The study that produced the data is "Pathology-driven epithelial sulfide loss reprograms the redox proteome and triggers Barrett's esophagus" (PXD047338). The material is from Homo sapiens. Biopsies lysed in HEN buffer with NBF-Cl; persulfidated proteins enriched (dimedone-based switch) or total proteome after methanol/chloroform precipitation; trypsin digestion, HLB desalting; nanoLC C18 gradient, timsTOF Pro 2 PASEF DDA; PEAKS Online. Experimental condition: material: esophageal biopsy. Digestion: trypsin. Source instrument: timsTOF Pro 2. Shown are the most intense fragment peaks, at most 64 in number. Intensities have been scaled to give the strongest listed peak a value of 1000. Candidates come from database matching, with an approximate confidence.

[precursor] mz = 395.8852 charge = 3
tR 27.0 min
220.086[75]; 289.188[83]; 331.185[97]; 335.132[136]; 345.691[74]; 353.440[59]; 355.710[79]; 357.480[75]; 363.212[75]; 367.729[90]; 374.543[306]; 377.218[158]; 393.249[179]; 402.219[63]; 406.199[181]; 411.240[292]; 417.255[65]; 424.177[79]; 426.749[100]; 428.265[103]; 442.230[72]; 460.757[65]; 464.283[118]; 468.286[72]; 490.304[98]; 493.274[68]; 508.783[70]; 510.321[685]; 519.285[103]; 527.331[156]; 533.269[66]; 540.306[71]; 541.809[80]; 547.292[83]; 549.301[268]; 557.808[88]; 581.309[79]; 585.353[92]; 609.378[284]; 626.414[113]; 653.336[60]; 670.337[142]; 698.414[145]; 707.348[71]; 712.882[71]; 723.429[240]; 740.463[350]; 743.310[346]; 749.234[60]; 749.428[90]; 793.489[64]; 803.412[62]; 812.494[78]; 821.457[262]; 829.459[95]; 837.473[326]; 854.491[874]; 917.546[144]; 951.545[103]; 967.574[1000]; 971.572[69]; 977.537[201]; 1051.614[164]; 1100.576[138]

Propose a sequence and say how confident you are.
AM[Oxidation]LNNVVRPR - 99%

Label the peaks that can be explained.
428.265: y3; 527.331: y4; 626.414: y5; 740.463: y6; 854.491: y7; 967.574: y8; 557.808: y9²⁺; 411.240: y3-NH3; 510.321: y4-NH3; 609.378: y5-NH3; 723.429: y6-NH3; 837.473: y7-NH3; 549.301: y9-NH3²⁺

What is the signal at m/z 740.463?
m/z 740.463: y6, the last 6 residues (NVVRPR), charge 1+.

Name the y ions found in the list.
y3, y4, y5, y6, y7, y8 and y9.

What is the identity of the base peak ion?
m/z 967.574 is assigned as y8, that is, the last 8 residues (LNNVVRPR), charge 1+.